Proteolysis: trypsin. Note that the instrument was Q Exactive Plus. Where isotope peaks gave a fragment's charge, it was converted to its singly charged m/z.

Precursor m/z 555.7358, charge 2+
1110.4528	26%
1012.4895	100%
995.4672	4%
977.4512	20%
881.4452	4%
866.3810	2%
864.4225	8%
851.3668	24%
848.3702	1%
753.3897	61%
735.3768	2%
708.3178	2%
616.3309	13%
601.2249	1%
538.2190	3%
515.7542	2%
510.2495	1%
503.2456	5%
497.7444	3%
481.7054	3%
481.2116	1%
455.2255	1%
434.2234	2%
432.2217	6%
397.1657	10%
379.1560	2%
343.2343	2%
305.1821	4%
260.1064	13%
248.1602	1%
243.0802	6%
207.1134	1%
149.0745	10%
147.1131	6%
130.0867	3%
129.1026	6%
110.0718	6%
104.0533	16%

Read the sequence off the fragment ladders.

For precursor m/z 555.7358 and charge 2+: neutral mass 1109.457 Da.

From a start of water plus a proton (19.018), the y ions read from the C-terminal end:
y1 147.1131: +128.0953 = K
y2 248.1602: +101.0471 = T
y3 305.1821: +57.0219 = G
y4 434.2234: +129.0413 = E
y5 601.2249: +167.0015 = S(+79.97)
y7 851.3668: +250.1419 = a gap (could be H + L/I, in either order)
MH+ exceeds the last y ion by 259.10, corresponding to a gap (could be C(+57.02) + V, or M + Q, in either order)

b series, N-terminal residue first, counted from a proton (1.007):
b2 260.1064: +259.0991 = a gap (could be C(+57.02) + V, or M + Q, in either order)
b3 397.1657: +137.0593 = H
b4 510.2495: +113.0838 = L/I

That gives <259.0991>HLS(+79.97)EGTK; these steps do not settle the rest. L stands for leucine or isoleucine, which have the same mass.

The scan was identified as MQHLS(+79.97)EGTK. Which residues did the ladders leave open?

MQ weighs 259.099, for the gap of 259.0991.
Peptide mass: 1109.458 Da (calculated).

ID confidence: very high
Ion assignments: 104.05 = imm M, 110.07 = imm H, 129.10 = y1-H2O, 130.09 = y1-NH3, 147.11 = y1, 243.08 = b2-NH3, 248.16 = y2, 260.11 = b2, 305.18 = y3, 379.16 = b3-H2O, 397.17 = b3, 434.22 = y4, 481.21 = y8-H2O²⁺, 481.71 = y8-NH3²⁺, 503.25 = y5-H3PO4, 510.25 = b4, 601.22 = y5, 616.33 = y6-H3PO4, 708.32 = b6-H3PO4, 753.39 = y7-H3PO4, 851.37 = y7, 866.38 = b8-H3PO4, 881.45 = y8-H3PO4